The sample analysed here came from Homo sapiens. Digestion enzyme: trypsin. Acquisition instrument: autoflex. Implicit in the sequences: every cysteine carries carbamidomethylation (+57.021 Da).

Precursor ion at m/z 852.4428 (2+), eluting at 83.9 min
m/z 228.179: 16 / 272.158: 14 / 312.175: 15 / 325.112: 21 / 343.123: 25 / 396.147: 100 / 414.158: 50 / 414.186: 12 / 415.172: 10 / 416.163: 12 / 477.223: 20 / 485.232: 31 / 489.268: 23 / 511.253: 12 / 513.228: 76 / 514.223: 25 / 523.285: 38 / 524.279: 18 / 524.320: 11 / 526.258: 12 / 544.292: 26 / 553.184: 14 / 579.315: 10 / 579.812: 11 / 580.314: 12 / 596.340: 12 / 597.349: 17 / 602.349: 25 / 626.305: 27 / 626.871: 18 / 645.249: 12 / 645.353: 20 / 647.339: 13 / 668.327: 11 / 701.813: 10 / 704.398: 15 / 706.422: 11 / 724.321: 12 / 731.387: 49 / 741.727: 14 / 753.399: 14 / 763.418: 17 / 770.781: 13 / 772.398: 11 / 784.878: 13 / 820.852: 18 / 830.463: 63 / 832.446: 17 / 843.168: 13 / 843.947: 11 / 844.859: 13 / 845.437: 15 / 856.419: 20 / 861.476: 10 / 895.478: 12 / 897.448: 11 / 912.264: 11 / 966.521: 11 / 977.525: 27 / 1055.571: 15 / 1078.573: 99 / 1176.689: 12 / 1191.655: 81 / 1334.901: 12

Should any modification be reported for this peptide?
Yes. Reportable: cyclisation to pyroglutamate on the N-terminus.

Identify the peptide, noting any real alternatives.
(-17.03)-QSGSAVITFVEIGVADK - high

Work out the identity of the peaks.
b4-H2O (325.112), b4 (343.123), b5-H2O (396.147), b5 (414.158), a6 (485.232), y5 (489.268), b6 (513.228), y11^2 (596.340), y6 (602.349), b7 (626.305), y7 (731.387), y15^2 (753.399), y8 (830.463), parent-NH3^2 (843.947), b9-H2O (856.419), y9 (977.525), y10 (1078.573), y11 (1191.655)

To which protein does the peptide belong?
N-myc-interactor (NMI, Q13287), residues 199 to 215.

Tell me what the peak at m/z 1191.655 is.
The signal at m/z 1191.655 is annotated y11: the last 11 residues (ITFVEIGVADK), charge 1+.

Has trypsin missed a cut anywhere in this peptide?
Zero missed sites.